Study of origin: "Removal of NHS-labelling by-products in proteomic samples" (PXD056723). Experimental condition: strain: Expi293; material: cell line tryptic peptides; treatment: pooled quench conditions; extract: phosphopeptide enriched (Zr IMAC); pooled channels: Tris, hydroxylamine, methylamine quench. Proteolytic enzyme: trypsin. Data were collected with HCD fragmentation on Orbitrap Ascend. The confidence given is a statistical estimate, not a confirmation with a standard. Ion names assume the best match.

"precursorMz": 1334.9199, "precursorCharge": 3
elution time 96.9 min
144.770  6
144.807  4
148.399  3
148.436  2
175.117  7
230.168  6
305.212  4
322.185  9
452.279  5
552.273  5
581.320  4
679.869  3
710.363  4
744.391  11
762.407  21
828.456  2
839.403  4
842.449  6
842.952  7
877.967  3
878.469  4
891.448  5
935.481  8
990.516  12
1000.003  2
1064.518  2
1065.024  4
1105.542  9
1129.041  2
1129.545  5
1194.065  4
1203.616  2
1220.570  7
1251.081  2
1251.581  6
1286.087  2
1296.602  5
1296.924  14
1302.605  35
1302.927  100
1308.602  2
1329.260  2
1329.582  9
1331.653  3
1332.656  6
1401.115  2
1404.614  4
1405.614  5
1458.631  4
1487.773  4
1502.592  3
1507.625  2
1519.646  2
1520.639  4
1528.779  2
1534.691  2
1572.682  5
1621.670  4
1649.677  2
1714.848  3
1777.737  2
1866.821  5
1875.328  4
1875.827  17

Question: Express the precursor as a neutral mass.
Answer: First m/z − 1.00728, then × 3: 4001.738 Da.

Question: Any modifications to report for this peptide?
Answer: Yes. What should be reported: a TMTpro tag on the N-terminus, a TMTpro tag on K6 and phosphorylation on S17.

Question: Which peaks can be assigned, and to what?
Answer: 175.117 (y1 +R), 322.185 (y2 +F), 552.273 (y4 +TE), 762.407 (y6 +PI), 891.448 (y7 +E), 990.516 (y8 +V), 1105.542 (y9 +D), 1220.570 (y10 +D), 1502.592 (y12 +S(+79.97)D), 452.279 (b1 +(+304.21)-F), 581.320 (b2 +E), 710.363 (b3 +E), 839.403 (b4 +E), 679.869 (b6++ +SK(+304.21)), 1487.773 (b7 +E), 744.391 (b7++), 842.449 (b9++ +PV), 877.967 (b10++ +A), 935.481 (b11++ +D), 1000.003 (b12++ +E), 1064.518 (b13++ +E), 1129.041 (b14++ +E), 1251.081 (b16++ +ED), 1404.614 (y12-H3PO4), 1519.646 (y13-H3PO4), 1777.737 (y15-H3PO4), 305.212 (whole tag), 842.952 (b9++ iso1), 878.469 (b10++ iso1), 1065.024 (b13++ iso1), 1129.545 (b14++ iso1), 1251.581 (b16++ iso1), 1405.614 (y12-H3PO4 iso1), 1520.639 (y13-H3PO4 iso1)

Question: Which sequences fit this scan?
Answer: (+304.21)-FEEESK(+304.21)EPVADEEEEDS(+79.97)DDDVEPITEFR (high)